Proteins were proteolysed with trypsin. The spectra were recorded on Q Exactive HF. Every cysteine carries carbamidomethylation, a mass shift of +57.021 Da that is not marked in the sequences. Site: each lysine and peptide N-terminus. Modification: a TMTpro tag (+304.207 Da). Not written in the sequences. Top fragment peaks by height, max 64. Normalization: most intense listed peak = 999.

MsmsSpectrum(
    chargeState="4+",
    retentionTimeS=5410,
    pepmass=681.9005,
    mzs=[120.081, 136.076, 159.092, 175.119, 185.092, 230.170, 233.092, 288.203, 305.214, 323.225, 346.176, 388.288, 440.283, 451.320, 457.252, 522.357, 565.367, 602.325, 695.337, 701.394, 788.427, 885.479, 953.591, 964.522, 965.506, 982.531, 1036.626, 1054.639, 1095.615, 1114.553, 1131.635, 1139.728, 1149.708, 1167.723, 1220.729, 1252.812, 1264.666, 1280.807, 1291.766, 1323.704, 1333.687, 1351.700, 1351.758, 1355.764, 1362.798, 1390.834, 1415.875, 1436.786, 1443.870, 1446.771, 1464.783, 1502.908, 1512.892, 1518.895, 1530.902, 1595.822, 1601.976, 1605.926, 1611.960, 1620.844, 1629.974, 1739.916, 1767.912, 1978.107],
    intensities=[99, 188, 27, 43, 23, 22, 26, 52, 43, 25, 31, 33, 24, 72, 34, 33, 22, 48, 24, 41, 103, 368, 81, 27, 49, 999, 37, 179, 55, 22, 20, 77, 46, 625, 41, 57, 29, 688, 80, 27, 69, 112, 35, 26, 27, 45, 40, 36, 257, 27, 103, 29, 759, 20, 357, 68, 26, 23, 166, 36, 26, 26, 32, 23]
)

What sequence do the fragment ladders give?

For the precursor at m/z 681.9005 in charge state 4+, the neutral mass is 2723.573 Da.

Reading the y ions from the C-terminus, with water plus a proton (19.018) as the start:
y1 175.119: +156.101 = R
y2 288.203: +113.084 = L/I
y? 602.325: +314.122 = possibly Q + W (order not shown)
y? 701.394: +99.069 = V
y? 788.427: +87.033 = S
y? 885.479: +97.052 = P
y? 982.531: +97.052 = P
y? 1095.615: +113.084 = L/I
Between the last y ion and the whole peptide (MH+): 1628.97 = an unassigned stretch

The b ions, taken from the N-terminus, build up from a proton (1.007):
b? 953.591: +952.584 = an unassigned stretch
b? 1054.639: +101.048 = T
b? 1167.723: +113.084 = L/I
b? 1280.807: +113.084 = L/I
b? 1443.870: +163.063 = Y
b? 1530.902: +87.032 = S
b? 1629.974: +99.072 = V

From these steps alone: <952.584>TLLYSVLPPSV<314.122>LR. Leu and Ile weigh the same, so both are written L.

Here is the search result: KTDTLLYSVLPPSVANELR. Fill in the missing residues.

[+304.2071]-K[+304.2071]TD accounts for the 952.584 gap (calc. 952.584).
ANE accounts for the 314.122 gap (calc. 314.123).
Total: 2723.572 Da calculated, 2723.573 Da from the precursor.

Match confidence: confident, 99%
Ion assignments: y1 175.119; y2 288.203; y5 602.325; y6 701.394; y7 788.427; y8 885.479; y9 982.531; y10 1095.615; b3 953.591; b4 1054.639; b5 1167.723; b6 1280.807; b7 1443.870; b8 1530.902; b9 1629.974; y9-H2O 964.522; y9-NH3 965.506; b4-H2O 1036.626; b5-H2O 1149.708; b8-H2O 1512.892; b9-H2O 1611.960; a5 1139.728; a6 1252.812; a7 1415.875; a8 1502.908; a9 1601.976; precursor^2 1362.798; internal-PS 185.092; imm(Y) 136.076; tag ion 305.214